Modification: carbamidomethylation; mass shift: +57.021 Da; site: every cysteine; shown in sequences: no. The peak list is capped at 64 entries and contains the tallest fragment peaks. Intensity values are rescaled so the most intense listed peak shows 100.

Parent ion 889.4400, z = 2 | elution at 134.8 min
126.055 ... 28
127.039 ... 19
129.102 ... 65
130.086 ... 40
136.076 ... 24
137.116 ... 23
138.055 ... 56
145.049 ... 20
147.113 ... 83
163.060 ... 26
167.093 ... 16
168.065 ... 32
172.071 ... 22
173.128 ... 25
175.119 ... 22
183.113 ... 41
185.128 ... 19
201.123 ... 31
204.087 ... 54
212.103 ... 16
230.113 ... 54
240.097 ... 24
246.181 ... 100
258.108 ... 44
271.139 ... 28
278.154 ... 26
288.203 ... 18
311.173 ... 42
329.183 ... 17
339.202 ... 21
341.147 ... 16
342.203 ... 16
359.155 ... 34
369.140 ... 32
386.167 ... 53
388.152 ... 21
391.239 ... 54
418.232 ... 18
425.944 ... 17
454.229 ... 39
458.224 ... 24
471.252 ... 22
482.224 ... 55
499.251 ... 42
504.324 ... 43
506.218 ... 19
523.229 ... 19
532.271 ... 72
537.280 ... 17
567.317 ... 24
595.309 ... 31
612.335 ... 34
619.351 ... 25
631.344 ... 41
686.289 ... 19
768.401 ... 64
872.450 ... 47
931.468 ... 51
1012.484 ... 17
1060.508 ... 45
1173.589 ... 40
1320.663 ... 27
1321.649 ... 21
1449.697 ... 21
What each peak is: 246.181 -> y2 | 147.113 -> y1 | 532.271 -> y5 | 129.102 -> y1-H2O | 768.401 -> y7 | 386.167 -> VNGD internal | 931.468 -> y8 | 1060.508 -> y9 | 311.173 -> b3-H2O | 631.344 -> y6 | 183.113 -> b2-H2O | 130.086 -> y1-NH3 | 1173.589 -> y10 | 359.155 -> TQE internal | 201.123 -> b2 | 271.139 -> VNG internal | 1320.663 -> y11 | 173.128 -> a2 | 136.076 -> imm Y | 458.224 -> b4 | 1449.697 -> y12 | 418.232 -> y4 | 329.183 -> b3 | 341.147 -> TQE-H2O internal
Proposed sequence: VTQEFLEYHVNGDVK
Match confidence: 99%
Other possibilities: -
Formula: C80H120N20O26; Monoisotopic mass: 1776.8683 Da; Error: -1.6 ppm; Bond coverage: 12 of 14; Protein match: Epididymis-specific alpha-mannosidase (MAN2B2, Q9Y2E5); Species: Homo sapiens; Observed mass: 1776.865 Da

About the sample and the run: Sample: Homo sapiens. Conditions of this sample: material: eutopic endometrial stromal cells; clinical group: control (no endometriosis); method: SILAC spike-in standard, Q Exactive LC-MS/MS. The protein sample was treated with trypsin for digestion. Method used for fragmentation: HCD.